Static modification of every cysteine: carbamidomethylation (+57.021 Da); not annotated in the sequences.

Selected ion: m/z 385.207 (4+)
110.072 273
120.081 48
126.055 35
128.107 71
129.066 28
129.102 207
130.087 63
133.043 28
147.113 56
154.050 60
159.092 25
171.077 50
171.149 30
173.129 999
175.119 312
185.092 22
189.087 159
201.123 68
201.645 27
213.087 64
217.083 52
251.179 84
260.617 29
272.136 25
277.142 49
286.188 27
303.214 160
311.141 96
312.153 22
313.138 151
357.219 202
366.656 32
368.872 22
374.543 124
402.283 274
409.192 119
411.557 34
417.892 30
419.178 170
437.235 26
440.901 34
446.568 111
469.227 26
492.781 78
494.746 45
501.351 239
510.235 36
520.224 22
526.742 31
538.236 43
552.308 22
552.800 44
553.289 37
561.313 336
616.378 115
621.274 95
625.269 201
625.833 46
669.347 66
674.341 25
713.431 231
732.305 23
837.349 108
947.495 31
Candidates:
1. SLSEHRDPDVVKR, 99%
PTMs: none
Calculated monoisotopic mass: 1536.8009 Da
Explained intensity: 68%
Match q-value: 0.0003
Neutral mass: 1536.799 Da
Peak annotations:
  110.072 immonium H
  173.129 a2
  175.119 y1
  185.092 int. DP-CO
  189.087 int. SE-CO
  201.123 b2
  201.645 y3^2+
  213.087 int. DP
  217.083 int. SE
  251.179 y4^2+
  272.136 int. RD
  286.188 y2-NH3
  303.214 y2
  312.153 int. PDV
  357.219 y6^2+
  374.543 y9^3+
  402.283 y3
  409.192 int. HRD
  446.568 y11^3+
  492.781 y8^2+
  501.351 y4
  510.235 b9-H2O^2+
  538.236 int. EHRD
  552.308 y9-H2O^2+
  552.800 y9-NH3^2+
  561.313 y9^2+
  616.378 y5
  625.833 y10^2+
  669.347 y11^2+
  713.431 y6

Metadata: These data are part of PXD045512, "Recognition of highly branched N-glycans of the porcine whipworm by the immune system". The sample originates from Trichuris suis. Protein cleavage by trypsin. Instrument of acquisition: Q Exactive.